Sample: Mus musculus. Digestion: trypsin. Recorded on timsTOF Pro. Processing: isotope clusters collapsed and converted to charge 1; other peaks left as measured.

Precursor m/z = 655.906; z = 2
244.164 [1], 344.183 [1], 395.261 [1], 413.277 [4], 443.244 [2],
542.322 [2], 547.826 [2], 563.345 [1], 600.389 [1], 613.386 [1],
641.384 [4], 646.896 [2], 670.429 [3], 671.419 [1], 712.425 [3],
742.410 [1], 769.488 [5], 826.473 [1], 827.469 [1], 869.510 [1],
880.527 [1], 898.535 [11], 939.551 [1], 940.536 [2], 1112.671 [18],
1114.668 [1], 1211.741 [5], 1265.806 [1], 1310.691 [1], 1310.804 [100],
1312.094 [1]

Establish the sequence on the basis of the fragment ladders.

Converting the precursor at m/z 655.906 (2+) to neutral mass gives 1309.797 Da.

From a start of water plus a proton (19.018), the y ions read from the C-terminal end:
y2 244.164: +225.146 = a gap, perhaps K + P
y? 670.429: +426.265 = a gap (residues unknown)
y? 769.488: +99.059 = V
y? 898.535: +129.047 = E
y? 1112.671: +214.136 = a gap, perhaps L/I + T
y? 1211.741: +99.070 = V
Remaining mass between the last y ion and MH+: 99.06 = V

b-ion ladder, read starting at the N-terminus, from a single proton (1.007):
b? 413.277: +412.270 = a gap (residues unknown)
b? 542.322: +129.045 = E
b? 641.384: +99.062 = V
b? 712.425: +71.041 = A
b? 826.473: +114.048 = N
b? 939.551: +113.078 = L/I
The gap from the last b ion to the whole peptide (MH+, less water) is 353.24, which corresponds to a gap (residues unknown)

Across the two ladders, b 939.551 to the complement of y 244.164: 128.10 = K

From these steps alone: VV<214.136>EVANLK<225.146>. Any L could be I.

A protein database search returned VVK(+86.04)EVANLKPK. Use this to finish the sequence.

K(+86.04) accounts for the 214.136 gap (calc. 214.132).
PK accounts for the 225.146 gap (calc. 225.148).
Whole peptide: calculated 1309.797 Da, measured 1309.797.

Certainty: 90%
Annotated peaks:
mz,ion
244.164,y(2)
670.429,y(6)
769.488,y(7)
898.535,y(8)
1112.671,y(9)
1211.741,y(10)
413.277,b(3)
542.322,b(4)
641.384,b(5)
712.425,b(6)
826.473,b(7)
939.551,b(8)
880.527,y(8)-H2O
547.826,y(9)-H2O^2
395.261,b(3)-H2O
646.896,p-H2O^2
1310.804,p